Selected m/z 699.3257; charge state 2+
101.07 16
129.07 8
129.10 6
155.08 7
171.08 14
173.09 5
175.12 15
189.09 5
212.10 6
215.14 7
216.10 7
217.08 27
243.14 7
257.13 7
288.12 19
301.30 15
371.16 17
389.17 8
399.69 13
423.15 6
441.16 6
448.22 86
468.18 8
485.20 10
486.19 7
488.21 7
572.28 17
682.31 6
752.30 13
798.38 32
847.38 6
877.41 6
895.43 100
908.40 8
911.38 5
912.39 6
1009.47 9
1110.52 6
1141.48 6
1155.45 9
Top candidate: TDATNPPEGPQDR
Assignment confidence: 99%
Other contenders: none close
Calculated monoisotopic mass: 1396.6219 Da
Intensity explained: 73%
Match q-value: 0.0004
From protein: Stanniocalcin-2 (STC2, O76061)
Residues: 25-37
Cleavage: one end was not made by the enzyme
Matched peaks: 101.07 is Q immonium, 155.08 is int(GP), 173.09 is int(AT), 175.12 is y1, 189.09 is a2, 212.10 is int(NP), 216.10 is int(TN), 217.08 is b2, 288.12 is b3, 371.16 is b4-H2O, 389.17 is b4, 399.69 is y7++, 448.22 is y8++, 485.20 is b5-H2O, 486.19 is b5-NH3, 572.28 is y5, 798.38 is y7, 895.43 is y8, 1009.47 is y9, 1110.52 is y10

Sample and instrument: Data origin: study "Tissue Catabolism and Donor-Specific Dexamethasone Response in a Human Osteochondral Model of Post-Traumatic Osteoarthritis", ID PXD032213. This one is from Homo sapiens. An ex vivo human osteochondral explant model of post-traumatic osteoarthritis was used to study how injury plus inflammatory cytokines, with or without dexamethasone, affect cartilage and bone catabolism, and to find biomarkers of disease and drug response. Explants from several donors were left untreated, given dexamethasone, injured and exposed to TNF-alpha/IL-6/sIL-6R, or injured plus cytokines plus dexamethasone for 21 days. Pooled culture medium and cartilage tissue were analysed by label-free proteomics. Recorded for this sample: material: explant culture medium; clinical group: normal (Collins grade 0-1); treatment: mechanical injury + TNF-alpha/IL-6/sIL-6R; dose: 60% strain impact; 25 ng/mL TNF-alpha + 50 ng/mL IL-6 + 250 ng/mL sIL-6R; time: pooled medium days 3-21; medium: low-glucose phenol red-free DMEM. Digest: trypsin. Measured on Q Exactive HF-X (HCD).